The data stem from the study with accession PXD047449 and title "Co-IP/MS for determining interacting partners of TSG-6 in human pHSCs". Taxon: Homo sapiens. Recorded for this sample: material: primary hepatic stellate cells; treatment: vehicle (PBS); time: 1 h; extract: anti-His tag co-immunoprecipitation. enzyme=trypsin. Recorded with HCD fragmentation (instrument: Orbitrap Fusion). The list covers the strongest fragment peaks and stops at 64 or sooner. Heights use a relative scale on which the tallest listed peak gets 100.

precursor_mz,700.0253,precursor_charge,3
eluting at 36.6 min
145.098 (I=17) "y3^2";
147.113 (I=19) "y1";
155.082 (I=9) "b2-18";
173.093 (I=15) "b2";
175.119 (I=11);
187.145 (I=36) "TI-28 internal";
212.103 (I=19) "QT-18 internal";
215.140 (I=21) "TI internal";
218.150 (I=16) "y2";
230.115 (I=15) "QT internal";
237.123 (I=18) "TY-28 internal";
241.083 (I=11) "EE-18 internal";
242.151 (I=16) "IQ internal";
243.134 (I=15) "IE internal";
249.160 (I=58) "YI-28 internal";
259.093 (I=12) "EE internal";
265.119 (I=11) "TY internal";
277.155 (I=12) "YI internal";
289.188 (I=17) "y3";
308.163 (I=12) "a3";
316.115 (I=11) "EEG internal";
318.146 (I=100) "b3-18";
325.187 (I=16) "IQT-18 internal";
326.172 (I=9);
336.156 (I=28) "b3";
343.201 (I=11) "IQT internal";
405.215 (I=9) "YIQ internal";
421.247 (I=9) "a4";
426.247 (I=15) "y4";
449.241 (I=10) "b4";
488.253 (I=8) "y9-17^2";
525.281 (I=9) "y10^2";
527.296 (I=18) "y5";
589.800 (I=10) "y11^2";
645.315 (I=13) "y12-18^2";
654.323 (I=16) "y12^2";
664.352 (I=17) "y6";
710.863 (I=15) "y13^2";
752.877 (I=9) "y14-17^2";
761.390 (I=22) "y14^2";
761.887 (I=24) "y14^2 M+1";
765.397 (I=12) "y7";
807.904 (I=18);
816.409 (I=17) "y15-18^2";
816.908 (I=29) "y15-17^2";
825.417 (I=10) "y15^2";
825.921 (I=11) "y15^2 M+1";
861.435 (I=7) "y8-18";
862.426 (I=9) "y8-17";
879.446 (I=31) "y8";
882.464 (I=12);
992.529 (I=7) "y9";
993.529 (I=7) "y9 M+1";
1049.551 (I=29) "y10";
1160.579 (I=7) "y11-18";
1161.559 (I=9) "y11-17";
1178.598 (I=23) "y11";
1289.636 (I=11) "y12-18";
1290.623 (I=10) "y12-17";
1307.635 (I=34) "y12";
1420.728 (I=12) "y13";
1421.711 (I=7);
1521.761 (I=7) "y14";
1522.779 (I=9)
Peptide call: ATYIQTIEEGINTHTHAAK
ID confidence: near certain
PTMs: none
Elemental formula: C91H144N26O31
Matched intensity: 94%
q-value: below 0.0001
From protein: Supervillin (SVIL, O95425)
Position in protein: 1513-1531
Taxon: Homo sapiens